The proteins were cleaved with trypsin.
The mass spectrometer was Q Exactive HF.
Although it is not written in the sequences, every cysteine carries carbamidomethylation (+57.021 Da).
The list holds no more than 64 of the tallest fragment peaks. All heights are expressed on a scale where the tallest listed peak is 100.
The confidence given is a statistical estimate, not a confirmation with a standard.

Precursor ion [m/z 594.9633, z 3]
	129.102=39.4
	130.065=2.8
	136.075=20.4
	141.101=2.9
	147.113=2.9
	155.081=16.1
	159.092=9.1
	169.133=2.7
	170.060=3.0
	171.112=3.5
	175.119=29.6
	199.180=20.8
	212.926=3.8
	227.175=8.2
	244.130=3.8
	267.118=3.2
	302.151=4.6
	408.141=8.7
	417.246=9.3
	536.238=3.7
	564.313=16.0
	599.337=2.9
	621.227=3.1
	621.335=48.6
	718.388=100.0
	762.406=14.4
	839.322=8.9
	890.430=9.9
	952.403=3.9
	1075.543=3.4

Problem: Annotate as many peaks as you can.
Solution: 175.12 [y1 +R] | 417.25 [y3 +LE] | 564.31 [y4 +F] | 621.34 [y5 +G] | 718.39 [y6 +P] | 890.43 [y8 +GD] | 227.18 [b2 +IL] | 599.34 [b5 +KDE] | 762.41 [b6 +Y] | 169.13 [b3-H2O++] | 199.18 [a2] | 155.08 [int. PG] | 244.13 [int. KD] | 302.15 [int. PGF] | 408.14 [int. DEY] | 536.24 [int. KDEY] | 136.08 [imm(Y)]

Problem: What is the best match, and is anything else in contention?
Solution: ILKDEYMGDPGFLER - 0.99

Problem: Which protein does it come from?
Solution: non-specific serine/threonine protein kinase (DC432_03965, A0A2T7WVB1, Microbacterium testaceum), residues 43 to 57; number of other genes with the same peptide: 6.